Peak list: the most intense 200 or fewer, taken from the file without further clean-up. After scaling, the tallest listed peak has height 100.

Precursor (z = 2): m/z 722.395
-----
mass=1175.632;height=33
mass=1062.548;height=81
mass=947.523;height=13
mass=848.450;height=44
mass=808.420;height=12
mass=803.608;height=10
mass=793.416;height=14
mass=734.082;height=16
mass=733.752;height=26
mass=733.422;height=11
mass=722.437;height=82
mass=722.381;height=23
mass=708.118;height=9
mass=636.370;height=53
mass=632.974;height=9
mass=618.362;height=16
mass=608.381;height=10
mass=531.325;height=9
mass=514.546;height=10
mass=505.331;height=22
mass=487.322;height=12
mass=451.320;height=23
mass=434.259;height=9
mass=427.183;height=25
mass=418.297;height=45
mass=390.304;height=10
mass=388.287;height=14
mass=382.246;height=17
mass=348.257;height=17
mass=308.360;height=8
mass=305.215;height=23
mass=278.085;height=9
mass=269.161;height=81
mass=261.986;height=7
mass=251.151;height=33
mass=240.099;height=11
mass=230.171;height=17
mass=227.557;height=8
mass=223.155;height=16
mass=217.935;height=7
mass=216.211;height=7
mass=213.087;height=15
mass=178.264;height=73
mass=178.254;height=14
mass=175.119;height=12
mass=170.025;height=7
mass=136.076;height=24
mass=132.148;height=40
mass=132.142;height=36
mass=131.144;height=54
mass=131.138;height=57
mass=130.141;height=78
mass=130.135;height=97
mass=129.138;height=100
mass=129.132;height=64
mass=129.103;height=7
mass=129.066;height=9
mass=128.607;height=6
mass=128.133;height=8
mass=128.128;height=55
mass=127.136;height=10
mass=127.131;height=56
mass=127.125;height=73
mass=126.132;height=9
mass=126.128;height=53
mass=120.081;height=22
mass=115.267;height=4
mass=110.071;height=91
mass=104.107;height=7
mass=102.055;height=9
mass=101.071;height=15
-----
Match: [+304.2071]-ISMPDVDLHI [0.50] or [+304.2071]-ISMPDVDLHL [0.50]
Neutral mass: 1442.775 Da
Peak assignments for the leading candidate:
mz,ion
110.071,imm H
126.128,reporter ion
126.132,reporter ion
127.125,reporter ion
127.131,reporter ion
127.136,reporter ion
128.128,reporter ion
128.133,reporter ion
129.132,reporter ion
129.138,reporter ion
130.135,reporter ion
130.141,reporter ion
131.138,reporter ion
131.144,reporter ion
132.142,reporter ion
132.148,reporter ion
213.087,PD internal
251.151,y2-H2O
269.161,y2
305.215,intact tag
382.246,y3
390.304,a1
418.297,b1
427.183,PDVD internal
487.322,b2-H2O
505.331,b2
608.381,a3
618.362,b3-H2O
636.370,b3
733.422,b4
808.420,y7
848.450,b5
947.523,b6
1062.548,b7
1175.632,b8

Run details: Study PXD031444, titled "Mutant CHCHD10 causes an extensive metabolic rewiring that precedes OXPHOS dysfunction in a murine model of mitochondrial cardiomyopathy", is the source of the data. The sample comes from Mus musculus. The sample: material: heart. Proteolysis: trypsin. Acquisition: HCD on Orbitrap Fusion Lumos.